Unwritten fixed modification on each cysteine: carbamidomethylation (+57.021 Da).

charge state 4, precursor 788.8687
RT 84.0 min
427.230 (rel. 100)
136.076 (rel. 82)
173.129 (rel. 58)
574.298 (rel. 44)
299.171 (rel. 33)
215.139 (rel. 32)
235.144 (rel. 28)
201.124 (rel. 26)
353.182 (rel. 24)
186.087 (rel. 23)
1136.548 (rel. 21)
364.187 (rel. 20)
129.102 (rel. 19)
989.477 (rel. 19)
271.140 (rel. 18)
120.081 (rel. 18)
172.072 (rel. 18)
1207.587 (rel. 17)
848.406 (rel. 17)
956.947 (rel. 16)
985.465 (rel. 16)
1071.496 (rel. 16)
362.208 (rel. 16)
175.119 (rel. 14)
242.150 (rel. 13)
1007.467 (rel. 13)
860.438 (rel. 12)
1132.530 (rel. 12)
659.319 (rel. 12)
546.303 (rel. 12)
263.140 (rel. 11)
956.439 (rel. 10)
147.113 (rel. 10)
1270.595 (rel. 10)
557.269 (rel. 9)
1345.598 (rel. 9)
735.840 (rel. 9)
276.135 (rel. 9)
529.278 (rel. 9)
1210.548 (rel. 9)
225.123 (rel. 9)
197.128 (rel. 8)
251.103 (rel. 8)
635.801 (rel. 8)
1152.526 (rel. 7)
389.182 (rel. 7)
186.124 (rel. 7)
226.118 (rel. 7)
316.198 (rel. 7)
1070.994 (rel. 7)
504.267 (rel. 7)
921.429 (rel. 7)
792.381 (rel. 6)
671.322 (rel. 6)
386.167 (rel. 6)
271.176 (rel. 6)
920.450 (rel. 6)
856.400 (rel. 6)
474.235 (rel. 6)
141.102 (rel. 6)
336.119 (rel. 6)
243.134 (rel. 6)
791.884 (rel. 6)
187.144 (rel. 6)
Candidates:
- SIYVGNVDYGATAEELEAHFHGCGSVNRV at M+1 (confidence 0.75)
- SIYVGN(deam)VDYGATAEELEAHFHGCGSVNRV (confidence 0.15)
From protein: Polyadenylate-binding protein 2 (PABPN1, Q86U42)
Protein positions: 173-201
Observed mass: 3151.446 Da (M+1 peak)
Peak annotations (best match): y9 (985.465), y10 (1132.530), y14²⁺ (791.884), y15²⁺ (856.400), y17²⁺ (956.439), y20²⁺ (1070.994), b2 (201.124), b3 (364.187), b8 (848.406), b21²⁺ (1152.526), a2 (173.129), internal VGN (271.140), internal DYG (336.119), internal GNVD (386.167), imm(F) (120.081), imm(Y) (136.076), y14²⁺ iso1 (792.381), y17²⁺ iso1 (956.947), y20²⁺ iso1 (1071.496)

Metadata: Sample organism: Homo sapiens. Experimental condition: clinical group: histologically normal; time: fetal; material: liver; extract: basic reversed-phase peptide fractionation; method: basic reversed-phase fractionation, LTQ Orbitrap Elite; fraction: 11. The experiment used HCD for fragmentation.